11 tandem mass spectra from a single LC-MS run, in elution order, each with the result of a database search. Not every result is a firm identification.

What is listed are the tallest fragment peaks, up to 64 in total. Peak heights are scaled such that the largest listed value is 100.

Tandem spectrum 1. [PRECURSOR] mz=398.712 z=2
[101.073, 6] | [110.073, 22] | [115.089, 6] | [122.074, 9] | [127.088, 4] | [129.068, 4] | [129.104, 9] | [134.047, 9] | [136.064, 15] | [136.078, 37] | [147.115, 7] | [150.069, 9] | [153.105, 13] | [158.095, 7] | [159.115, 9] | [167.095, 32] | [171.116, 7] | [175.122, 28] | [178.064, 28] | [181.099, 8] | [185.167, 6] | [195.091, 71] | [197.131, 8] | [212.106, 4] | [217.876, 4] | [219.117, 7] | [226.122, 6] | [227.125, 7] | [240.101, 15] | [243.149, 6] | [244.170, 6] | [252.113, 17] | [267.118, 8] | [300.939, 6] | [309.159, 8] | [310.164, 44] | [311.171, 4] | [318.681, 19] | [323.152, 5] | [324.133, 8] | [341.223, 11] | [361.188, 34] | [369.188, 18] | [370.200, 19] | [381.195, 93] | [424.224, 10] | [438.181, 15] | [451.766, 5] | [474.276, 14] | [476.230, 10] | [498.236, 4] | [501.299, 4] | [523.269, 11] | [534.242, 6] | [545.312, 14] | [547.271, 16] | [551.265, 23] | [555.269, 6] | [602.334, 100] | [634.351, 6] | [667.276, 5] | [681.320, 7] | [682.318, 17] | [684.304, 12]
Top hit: no confident match
Precursor neutral mass: 795.409 Da

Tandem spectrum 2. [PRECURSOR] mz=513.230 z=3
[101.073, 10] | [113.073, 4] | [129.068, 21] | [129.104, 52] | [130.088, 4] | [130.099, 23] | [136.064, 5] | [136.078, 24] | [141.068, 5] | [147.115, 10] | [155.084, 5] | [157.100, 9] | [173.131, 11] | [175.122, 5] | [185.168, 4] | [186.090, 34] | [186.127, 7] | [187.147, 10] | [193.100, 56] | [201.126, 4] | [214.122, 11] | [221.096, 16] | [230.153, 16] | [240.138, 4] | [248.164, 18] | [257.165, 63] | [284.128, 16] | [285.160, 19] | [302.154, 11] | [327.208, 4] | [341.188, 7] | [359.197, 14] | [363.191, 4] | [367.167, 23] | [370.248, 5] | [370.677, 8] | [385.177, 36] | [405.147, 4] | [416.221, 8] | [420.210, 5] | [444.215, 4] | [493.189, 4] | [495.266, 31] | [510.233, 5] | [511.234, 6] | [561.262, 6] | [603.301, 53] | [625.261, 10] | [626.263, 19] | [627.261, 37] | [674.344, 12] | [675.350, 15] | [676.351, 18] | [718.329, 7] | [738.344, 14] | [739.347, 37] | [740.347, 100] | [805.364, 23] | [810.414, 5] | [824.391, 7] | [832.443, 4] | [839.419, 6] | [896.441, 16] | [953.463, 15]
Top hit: unassigned
Precursor neutral mass: 1536.668 Da

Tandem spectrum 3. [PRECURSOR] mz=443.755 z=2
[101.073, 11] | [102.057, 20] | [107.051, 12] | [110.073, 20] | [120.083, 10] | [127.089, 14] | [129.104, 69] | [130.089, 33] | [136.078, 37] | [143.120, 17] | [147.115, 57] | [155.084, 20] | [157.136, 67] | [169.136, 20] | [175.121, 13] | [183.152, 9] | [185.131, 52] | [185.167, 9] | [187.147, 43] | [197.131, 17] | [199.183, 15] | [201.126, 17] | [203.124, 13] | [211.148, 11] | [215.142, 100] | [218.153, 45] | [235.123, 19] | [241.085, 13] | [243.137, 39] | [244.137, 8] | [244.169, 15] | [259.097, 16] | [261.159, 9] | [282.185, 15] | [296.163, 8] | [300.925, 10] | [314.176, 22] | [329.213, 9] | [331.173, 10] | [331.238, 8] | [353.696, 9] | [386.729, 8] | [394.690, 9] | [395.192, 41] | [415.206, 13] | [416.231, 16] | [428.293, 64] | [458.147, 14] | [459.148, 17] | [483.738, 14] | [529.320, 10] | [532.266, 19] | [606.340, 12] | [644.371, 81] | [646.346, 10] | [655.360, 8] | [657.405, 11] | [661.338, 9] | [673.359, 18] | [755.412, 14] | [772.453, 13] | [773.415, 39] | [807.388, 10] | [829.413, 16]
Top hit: LESEPLAK (confidence 95%)
Modified residues: none
Chemical formula: C39H67N9O14
Monoisotopic mass: 885.4807 Da
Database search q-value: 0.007
Precursor neutral mass: 885.495 Da
Peak identities:
[101.073, 11] = unknown | [102.057, 20] = imm. E | [107.051, 12] = unknown | [110.073, 20] = unknown | [120.083, 10] = unknown | [127.089, 14] = unknown | [129.104, 69] = y1-18 | [130.089, 33] = y1-17 | [136.078, 37] = unknown | [143.120, 17] = unknown | [147.115, 57] = y1 | [155.084, 20] = unknown | [157.136, 67] = unknown | [169.136, 20] = unknown | [175.121, 13] = unknown | [183.152, 9] = unknown | [185.131, 52] = unknown | [185.167, 9] = unknown | [187.147, 43] = unknown | [197.131, 17] = unknown | [199.183, 15] = unknown | [201.126, 17] = y2-17 | [203.124, 13] = unknown | [211.148, 11] = unknown | [215.142, 100] = a2 | [218.153, 45] = y2 | [235.123, 19] = unknown | [241.085, 13] = unknown | [243.137, 39] = b2 | [244.137, 8] = unknown | [244.169, 15] = unknown | [259.097, 16] = unknown | [261.159, 9] = unknown | [282.185, 15] = int PLA | [296.163, 8] = unknown | [300.925, 10] = unknown | [314.176, 22] = y6-17^2 | [329.213, 9] = unknown | [331.173, 10] = unknown | [331.238, 8] = y3 | [353.696, 9] = unknown | [386.729, 8] = unknown | [394.690, 9] = unknown | [395.192, 41] = unknown | [415.206, 13] = unknown | [416.231, 16] = unknown | [428.293, 64] = y4 | [458.147, 14] = unknown | [459.148, 17] = unknown | [483.738, 14] = unknown | [529.320, 10] = unknown | [532.266, 19] = unknown | [606.340, 12] = unknown | [644.371, 81] = y6 | [646.346, 10] = unknown | [655.360, 8] = unknown | [657.405, 11] = unknown | [661.338, 9] = unknown | [673.359, 18] = unknown | [755.412, 14] = y7-18 | [772.453, 13] = unknown | [773.415, 39] = y7 | [807.388, 10] = unknown | [829.413, 16] = unknown

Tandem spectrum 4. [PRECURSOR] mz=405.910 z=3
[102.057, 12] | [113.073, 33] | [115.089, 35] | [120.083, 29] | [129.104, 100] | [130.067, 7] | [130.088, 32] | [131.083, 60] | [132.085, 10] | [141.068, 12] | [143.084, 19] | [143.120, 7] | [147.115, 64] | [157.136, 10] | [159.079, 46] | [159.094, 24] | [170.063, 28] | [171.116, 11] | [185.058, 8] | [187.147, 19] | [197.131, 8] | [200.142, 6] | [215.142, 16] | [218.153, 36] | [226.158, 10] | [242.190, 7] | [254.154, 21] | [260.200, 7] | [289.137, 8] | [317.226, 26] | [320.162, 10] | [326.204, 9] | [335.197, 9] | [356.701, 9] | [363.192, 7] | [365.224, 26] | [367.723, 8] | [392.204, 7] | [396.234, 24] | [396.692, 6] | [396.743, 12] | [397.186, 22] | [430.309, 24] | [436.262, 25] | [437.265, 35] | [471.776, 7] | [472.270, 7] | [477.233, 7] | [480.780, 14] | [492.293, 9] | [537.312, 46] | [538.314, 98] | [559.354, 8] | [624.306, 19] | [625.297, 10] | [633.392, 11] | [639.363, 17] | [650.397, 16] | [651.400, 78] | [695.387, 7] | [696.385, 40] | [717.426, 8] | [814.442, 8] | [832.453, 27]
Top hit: AALLSNLTVDAK (confidence 65%)
Precursor neutral mass: 1214.708 Da
Peak identities:
[102.057, 12] = unknown | [113.073, 33] = unknown | [115.089, 35] = a2 | [120.083, 29] = unknown | [129.104, 100] = y1-18 | [130.067, 7] = unknown | [130.088, 32] = y1-17 | [131.083, 60] = unknown | [132.085, 10] = unknown | [141.068, 12] = unknown | [143.084, 19] = b2 | [143.120, 7] = unknown | [147.115, 64] = y1 | [157.136, 10] = unknown | [159.079, 46] = unknown | [159.094, 24] = unknown | [170.063, 28] = unknown | [171.116, 11] = unknown | [185.058, 8] = unknown | [187.147, 19] = unknown | [197.131, 8] = unknown | [200.142, 6] = y2-18 | [215.142, 16] = unknown | [218.153, 36] = y2 | [226.158, 10] = unknown | [242.190, 7] = unknown | [254.154, 21] = unknown | [260.200, 7] = unknown | [289.137, 8] = unknown | [317.226, 26] = unknown | [320.162, 10] = unknown | [326.204, 9] = unknown | [335.197, 9] = unknown | [356.701, 9] = unknown | [363.192, 7] = unknown | [365.224, 26] = unknown | [367.723, 8] = unknown | [392.204, 7] = unknown | [396.234, 24] = unknown | [396.692, 6] = unknown | [396.743, 12] = unknown | [397.186, 22] = unknown | [430.309, 24] = unknown | [436.262, 25] = unknown | [437.265, 35] = unknown | [471.776, 7] = y9-18^2 | [472.270, 7] = y9-17^2 | [477.233, 7] = unknown | [480.780, 14] = y9^2 | [492.293, 9] = unknown | [537.312, 46] = unknown | [538.314, 98] = unknown | [559.354, 8] = unknown | [624.306, 19] = unknown | [625.297, 10] = unknown | [633.392, 11] = unknown | [639.363, 17] = unknown | [650.397, 16] = unknown | [651.400, 78] = unknown | [695.387, 7] = unknown | [696.385, 40] = unknown | [717.426, 8] = unknown | [814.442, 8] = unknown | [832.453, 27] = unknown
Further peaks fit a co-eluting peptide: GTLTAFAK, charge 2, m/z 404.74; its peaks: b2 = 159.079, y3 = 365.224, y4 = 436.262, y5 = 537.312, y6 = 650.397

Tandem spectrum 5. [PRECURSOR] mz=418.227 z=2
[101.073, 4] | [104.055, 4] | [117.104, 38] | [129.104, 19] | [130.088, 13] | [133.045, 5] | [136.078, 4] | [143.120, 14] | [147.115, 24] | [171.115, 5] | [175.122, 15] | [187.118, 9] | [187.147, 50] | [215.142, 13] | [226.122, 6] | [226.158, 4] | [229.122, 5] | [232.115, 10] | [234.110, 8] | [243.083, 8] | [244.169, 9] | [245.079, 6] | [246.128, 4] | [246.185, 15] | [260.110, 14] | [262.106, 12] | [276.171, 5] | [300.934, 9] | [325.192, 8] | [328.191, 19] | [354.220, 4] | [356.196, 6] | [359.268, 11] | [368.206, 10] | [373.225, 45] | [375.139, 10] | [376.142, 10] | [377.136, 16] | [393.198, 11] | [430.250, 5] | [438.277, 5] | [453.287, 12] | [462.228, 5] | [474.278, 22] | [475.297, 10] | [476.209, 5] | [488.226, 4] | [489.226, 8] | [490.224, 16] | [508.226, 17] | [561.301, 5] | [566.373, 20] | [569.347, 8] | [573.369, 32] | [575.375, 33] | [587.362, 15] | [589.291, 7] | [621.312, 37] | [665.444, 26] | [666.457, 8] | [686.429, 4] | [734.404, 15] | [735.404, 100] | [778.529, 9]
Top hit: TLIDSMR (confidence 65%)
Precursor neutral mass: 834.439 Da
Peak identities:
[101.073, 4] = unknown | [104.055, 4] = imm. M | [117.104, 38] = unknown | [129.104, 19] = unknown | [130.088, 13] = unknown | [133.045, 5] = unknown | [136.078, 4] = unknown | [143.120, 14] = unknown | [147.115, 24] = unknown | [171.115, 5] = unknown | [175.122, 15] = y1 | [187.118, 9] = unknown | [187.147, 50] = a2 | [215.142, 13] = b2 | [226.122, 6] = unknown | [226.158, 4] = unknown | [229.122, 5] = unknown | [232.115, 10] = unknown | [234.110, 8] = unknown | [243.083, 8] = unknown | [244.169, 9] = unknown | [245.079, 6] = unknown | [246.128, 4] = unknown | [246.185, 15] = unknown | [260.110, 14] = unknown | [262.106, 12] = unknown | [276.171, 5] = unknown | [300.934, 9] = unknown | [325.192, 8] = unknown | [328.191, 19] = unknown | [354.220, 4] = unknown | [356.196, 6] = unknown | [359.268, 11] = unknown | [368.206, 10] = unknown | [373.225, 45] = unknown | [375.139, 10] = unknown | [376.142, 10] = unknown | [377.136, 16] = unknown | [393.198, 11] = y3 | [430.250, 5] = unknown | [438.277, 5] = unknown | [453.287, 12] = unknown | [462.228, 5] = unknown | [474.278, 22] = unknown | [475.297, 10] = unknown | [476.209, 5] = unknown | [488.226, 4] = unknown | [489.226, 8] = unknown | [490.224, 16] = unknown | [508.226, 17] = y4 | [561.301, 5] = unknown | [566.373, 20] = unknown | [569.347, 8] = unknown | [573.369, 32] = unknown | [575.375, 33] = unknown | [587.362, 15] = unknown | [589.291, 7] = unknown | [621.312, 37] = y5 | [665.444, 26] = unknown | [666.457, 8] = unknown | [686.429, 4] = unknown | [734.404, 15] = y6 | [735.404, 100] = unknown | [778.529, 9] = unknown

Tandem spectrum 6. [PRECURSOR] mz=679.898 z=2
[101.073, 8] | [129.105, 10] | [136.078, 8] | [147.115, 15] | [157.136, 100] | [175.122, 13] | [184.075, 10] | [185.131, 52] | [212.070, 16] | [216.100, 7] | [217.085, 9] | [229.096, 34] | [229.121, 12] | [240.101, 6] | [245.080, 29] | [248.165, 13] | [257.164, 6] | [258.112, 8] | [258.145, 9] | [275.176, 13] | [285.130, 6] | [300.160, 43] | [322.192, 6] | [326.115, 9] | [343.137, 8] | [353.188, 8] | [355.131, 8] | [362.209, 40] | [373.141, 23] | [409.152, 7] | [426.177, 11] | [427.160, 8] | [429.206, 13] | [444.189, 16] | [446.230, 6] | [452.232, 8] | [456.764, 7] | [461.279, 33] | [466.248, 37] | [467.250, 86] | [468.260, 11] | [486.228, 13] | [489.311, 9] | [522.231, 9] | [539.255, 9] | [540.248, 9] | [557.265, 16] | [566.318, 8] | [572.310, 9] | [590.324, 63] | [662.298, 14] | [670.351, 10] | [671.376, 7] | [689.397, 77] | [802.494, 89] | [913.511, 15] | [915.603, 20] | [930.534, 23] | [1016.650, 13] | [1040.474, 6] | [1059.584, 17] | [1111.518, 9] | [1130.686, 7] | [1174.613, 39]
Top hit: unknown
Precursor neutral mass: 1357.781 Da

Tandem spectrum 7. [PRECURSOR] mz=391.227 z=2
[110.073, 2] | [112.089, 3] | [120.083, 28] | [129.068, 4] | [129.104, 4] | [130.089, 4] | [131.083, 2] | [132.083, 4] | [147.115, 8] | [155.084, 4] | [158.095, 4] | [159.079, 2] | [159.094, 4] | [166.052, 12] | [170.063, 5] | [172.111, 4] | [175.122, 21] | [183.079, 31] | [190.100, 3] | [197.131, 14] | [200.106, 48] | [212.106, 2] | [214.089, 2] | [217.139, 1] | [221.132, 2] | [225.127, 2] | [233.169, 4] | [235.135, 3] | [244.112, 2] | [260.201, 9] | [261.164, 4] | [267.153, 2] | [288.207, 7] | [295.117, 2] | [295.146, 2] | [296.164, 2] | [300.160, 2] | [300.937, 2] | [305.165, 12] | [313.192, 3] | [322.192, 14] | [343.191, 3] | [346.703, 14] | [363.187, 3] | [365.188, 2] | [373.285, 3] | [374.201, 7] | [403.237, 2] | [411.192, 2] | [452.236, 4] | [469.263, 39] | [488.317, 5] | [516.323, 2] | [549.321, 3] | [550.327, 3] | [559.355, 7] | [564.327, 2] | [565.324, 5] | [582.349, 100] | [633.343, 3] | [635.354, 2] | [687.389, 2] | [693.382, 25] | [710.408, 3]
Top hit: no reliable match
Precursor neutral mass: 780.439 Da

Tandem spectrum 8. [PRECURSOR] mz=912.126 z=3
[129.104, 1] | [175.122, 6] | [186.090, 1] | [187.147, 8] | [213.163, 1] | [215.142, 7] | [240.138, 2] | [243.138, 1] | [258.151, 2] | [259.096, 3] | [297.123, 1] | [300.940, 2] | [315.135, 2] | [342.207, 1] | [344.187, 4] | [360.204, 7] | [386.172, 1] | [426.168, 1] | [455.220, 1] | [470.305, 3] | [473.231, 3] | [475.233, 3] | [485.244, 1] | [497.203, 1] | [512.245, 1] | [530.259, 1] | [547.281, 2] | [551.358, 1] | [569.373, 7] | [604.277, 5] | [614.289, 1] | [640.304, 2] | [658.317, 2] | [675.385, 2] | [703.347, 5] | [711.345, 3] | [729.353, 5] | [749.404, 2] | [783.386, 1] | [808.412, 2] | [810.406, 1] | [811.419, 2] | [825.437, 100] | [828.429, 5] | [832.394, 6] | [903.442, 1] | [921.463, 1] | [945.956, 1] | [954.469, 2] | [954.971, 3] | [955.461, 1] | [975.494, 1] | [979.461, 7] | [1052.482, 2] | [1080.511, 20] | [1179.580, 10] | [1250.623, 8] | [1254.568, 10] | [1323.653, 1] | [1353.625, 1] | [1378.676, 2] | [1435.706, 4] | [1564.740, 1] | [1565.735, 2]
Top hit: no confident match
Precursor neutral mass: 2733.356 Da

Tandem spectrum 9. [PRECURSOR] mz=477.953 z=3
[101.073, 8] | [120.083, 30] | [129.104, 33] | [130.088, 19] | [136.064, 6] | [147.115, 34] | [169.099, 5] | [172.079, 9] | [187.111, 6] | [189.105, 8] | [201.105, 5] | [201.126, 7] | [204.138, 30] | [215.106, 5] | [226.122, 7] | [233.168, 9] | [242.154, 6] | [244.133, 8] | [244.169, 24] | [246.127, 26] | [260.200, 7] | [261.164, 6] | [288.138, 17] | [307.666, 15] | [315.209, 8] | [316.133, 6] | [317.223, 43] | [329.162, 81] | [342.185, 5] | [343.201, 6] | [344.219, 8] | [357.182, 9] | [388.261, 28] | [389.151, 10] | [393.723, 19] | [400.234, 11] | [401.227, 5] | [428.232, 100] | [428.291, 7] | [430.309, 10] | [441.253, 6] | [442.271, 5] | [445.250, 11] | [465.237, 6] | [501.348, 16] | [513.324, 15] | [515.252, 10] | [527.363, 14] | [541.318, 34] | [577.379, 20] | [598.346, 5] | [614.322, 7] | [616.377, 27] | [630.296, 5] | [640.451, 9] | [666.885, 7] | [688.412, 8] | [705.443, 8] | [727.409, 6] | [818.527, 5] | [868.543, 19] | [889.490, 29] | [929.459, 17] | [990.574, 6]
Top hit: no peptide assigned
Precursor neutral mass: 1430.837 Da

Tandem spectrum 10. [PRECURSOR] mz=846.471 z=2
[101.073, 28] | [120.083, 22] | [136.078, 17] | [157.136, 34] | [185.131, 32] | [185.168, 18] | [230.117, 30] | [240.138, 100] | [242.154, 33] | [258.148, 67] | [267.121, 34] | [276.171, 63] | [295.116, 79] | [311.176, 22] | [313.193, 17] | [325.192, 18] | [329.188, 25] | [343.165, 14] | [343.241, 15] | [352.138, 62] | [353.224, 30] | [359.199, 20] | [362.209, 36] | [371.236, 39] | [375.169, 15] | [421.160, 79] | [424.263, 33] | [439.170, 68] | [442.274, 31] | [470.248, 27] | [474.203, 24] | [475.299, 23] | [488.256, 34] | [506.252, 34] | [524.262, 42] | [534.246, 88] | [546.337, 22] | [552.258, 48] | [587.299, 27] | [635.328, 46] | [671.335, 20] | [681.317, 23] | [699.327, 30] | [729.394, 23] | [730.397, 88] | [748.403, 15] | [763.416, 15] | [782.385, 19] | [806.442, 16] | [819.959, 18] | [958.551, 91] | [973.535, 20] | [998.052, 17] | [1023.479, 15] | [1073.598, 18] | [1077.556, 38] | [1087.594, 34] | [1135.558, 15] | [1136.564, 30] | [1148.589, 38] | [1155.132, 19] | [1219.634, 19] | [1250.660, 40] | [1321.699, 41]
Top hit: no confident match
Precursor neutral mass: 1690.927 Da

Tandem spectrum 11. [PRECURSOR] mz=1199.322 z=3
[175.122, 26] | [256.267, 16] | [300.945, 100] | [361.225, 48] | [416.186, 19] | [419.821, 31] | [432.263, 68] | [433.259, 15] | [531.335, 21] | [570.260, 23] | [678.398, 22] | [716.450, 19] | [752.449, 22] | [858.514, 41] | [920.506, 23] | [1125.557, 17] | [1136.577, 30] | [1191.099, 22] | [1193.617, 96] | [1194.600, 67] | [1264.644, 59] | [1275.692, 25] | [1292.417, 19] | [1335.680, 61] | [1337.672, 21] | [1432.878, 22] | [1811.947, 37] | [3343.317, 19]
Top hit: unassigned
Precursor neutral mass: 3594.944 Da

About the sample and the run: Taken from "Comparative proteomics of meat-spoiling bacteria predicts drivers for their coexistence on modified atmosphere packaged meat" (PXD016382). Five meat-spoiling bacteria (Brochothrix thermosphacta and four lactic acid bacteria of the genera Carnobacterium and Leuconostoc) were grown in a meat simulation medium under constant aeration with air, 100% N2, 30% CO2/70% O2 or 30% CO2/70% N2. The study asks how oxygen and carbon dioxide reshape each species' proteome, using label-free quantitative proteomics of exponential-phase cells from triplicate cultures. Proteolytic enzyme: trypsin. Mass spectrometer Q Exactive HF-X, fragmentation HCD.